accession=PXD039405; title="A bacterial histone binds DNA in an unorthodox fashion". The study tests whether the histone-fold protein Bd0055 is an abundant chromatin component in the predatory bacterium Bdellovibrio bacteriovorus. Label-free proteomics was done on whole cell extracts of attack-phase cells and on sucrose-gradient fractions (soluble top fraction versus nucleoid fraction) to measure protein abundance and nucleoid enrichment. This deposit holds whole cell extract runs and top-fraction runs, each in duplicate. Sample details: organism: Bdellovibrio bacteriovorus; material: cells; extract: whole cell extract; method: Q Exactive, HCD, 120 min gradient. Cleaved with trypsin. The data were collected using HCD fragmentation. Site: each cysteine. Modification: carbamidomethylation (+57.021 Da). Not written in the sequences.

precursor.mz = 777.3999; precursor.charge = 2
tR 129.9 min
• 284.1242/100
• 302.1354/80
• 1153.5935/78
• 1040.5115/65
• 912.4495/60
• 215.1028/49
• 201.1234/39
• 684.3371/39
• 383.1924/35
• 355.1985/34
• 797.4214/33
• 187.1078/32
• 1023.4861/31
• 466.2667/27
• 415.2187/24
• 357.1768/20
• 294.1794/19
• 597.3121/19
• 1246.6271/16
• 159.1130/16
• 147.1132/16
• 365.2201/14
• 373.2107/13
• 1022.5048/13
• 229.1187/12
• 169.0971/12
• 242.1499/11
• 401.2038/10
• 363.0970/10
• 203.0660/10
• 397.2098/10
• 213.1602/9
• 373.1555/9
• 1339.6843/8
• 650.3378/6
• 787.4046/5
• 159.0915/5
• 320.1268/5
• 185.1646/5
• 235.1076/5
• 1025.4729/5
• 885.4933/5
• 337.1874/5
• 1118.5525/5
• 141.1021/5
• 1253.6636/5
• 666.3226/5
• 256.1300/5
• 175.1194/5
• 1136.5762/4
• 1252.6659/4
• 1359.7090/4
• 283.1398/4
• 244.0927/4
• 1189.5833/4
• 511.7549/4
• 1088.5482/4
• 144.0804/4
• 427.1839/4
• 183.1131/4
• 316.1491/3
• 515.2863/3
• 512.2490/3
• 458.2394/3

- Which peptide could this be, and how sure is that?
  VDSVLQDISMTAFK
P(correct): 0.99
Not ruled out: none close

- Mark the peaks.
  147.1132 is y1, 183.1131 is internal IS-H2O, 185.1646 is internal VL-CO, 187.1078 is a2, 201.1234 is internal IS, 203.0660 is internal DS, 213.1602 is internal VL, 215.1028 is b2, 229.1187 is internal DI, 242.1499 is internal LQ, 244.0927 is internal QD, 284.1242 is b3-H2O, 294.1794 is y2, 302.1354 is b3, 316.1491 is internal DIS, 320.1268 is internal SMT, 357.1768 is internal LQD, 365.2201 is y3, 373.2107 is a4, 383.1924 is b4-H2O, 401.2038 is b4, 415.2187 is internal DSVL, 466.2667 is y4, 511.7549 is y9-H2O++, 512.2490 is y9-NH3++, 597.3121 is y5, 666.3226 is y6-H2O, 684.3371 is y6, 797.4214 is y7, 912.4495 is y8, 1022.5048 is y9-H2O, 1023.4861 is y9-NH3, 1040.5115 is y9, 1088.5482 is b10, 1136.5762 is y10-NH3, 1153.5935 is y10, 1189.5833 is b11, 1252.6659 is y11, 1253.6636 is y11 iso1, 1339.6843 is y12

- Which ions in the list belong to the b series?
  b2, b3, b4, b10 and b11.